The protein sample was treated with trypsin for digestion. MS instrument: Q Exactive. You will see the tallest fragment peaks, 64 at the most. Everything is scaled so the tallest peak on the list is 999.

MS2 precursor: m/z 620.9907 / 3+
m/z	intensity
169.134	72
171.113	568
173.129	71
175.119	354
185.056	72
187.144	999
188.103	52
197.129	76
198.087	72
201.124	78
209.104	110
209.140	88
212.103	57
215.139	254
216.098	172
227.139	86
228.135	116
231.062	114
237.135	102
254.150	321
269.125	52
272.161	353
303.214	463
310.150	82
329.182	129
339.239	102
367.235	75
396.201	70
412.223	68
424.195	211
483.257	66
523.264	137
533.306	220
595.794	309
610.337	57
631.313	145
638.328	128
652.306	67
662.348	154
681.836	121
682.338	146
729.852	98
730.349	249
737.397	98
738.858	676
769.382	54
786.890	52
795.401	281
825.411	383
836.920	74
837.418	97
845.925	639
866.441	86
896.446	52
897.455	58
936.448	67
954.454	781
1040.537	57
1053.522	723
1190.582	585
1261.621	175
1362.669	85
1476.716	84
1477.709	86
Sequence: GITINTAHVEYETEKR, 99%
Modified residues: none; Chemical formula: C80H129N23O28; Monoisotopic mass: 1859.9377 Da; Explained intensity: 86%; Cleavages seen: 13 of 15; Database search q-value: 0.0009; Measured neutral mass: 1859.950 Da
What each peak is: [(171.113, "b2"), (175.119, "y1"), (187.144, "internal IT-CO"), (188.103, "internal NT-CO"), (197.129, "internal IT-H2O"), (198.087, "internal NT-H2O"), (209.104, "internal AH"), (209.140, "internal HV-CO"), (215.139, "internal IT"), (216.098, "internal NT"), (228.135, "internal IN"), (237.135, "internal HV"), (254.150, "b3-H2O"), (272.161, "b3"), (303.214, "y2"), (310.150, "internal TAH"), (329.182, "internal TIN"), (367.235, "b4-H2O"), (424.195, "internal NTAH"), (533.306, "y4"), (595.794, "y9++"), (631.313, "y10++"), (662.348, "y5"), (681.836, "y11++"), (682.338, "y11++ isotope"), (729.852, "y12-H2O++"), (730.349, "y12-NH3++"), (738.858, "y12++"), (786.890, "y13-NH3++"), (795.401, "y13++"), (825.411, "y6"), (836.920, "y14-H2O++"), (837.418, "y14-NH3++"), (845.925, "y14++"), (936.448, "y7-H2O"), (954.454, "y7"), (1053.522, "y8"), (1190.582, "y9"), (1261.621, "y10"), (1362.669, "y11"), (1476.716, "y12"), (1477.709, "y12 isotope")]